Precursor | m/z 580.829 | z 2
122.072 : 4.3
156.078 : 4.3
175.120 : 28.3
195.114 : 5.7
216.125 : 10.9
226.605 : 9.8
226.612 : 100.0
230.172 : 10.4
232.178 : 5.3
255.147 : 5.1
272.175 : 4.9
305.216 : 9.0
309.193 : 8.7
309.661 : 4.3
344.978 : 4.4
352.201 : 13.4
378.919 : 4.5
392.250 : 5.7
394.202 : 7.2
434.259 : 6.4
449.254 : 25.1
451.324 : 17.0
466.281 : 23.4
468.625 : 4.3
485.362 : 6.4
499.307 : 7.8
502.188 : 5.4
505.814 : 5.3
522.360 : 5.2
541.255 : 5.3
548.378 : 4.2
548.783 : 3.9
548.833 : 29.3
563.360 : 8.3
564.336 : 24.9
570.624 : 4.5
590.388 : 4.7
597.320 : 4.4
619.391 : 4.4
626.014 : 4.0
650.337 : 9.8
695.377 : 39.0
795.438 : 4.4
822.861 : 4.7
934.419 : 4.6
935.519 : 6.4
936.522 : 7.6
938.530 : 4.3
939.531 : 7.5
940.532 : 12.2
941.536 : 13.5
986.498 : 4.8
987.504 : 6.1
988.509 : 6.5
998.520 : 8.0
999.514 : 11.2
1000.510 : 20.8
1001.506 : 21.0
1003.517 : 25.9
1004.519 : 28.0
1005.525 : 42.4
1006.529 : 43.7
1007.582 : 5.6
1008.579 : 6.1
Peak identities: y1 at 175.120 | y2 at 272.175 | y4 at 466.281 | y5 at 597.320 | b1 at 392.250 | b3 at 564.336 | b4 at 695.377 | y2-NH3 at 255.147 | y3-NH3 at 352.201 | y4-NH3 at 449.254 | whole tag at 305.216
Best candidate: [TMTpro]-STAMPPPR
Est. probability: 99%
Modified residues: a TMTpro tag on the N-terminus; Chemical formula: C44[13C]7H86N12[15N]2O14S; Matched intensity: 23%; Bond coverage: 5 of 7; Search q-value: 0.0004; Source protein: Tyrosine-protein kinase ABL1 (Abl1, P00520)

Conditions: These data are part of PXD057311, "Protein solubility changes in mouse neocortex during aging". The sample comes from Mus musculus. Recorded for this sample: run type: fraction series; material: neocortex; fraction: basic pH fraction 54. Digestion was done with trypsin. Instrument = Orbitrap Exploris 480; fragmentation = HCD.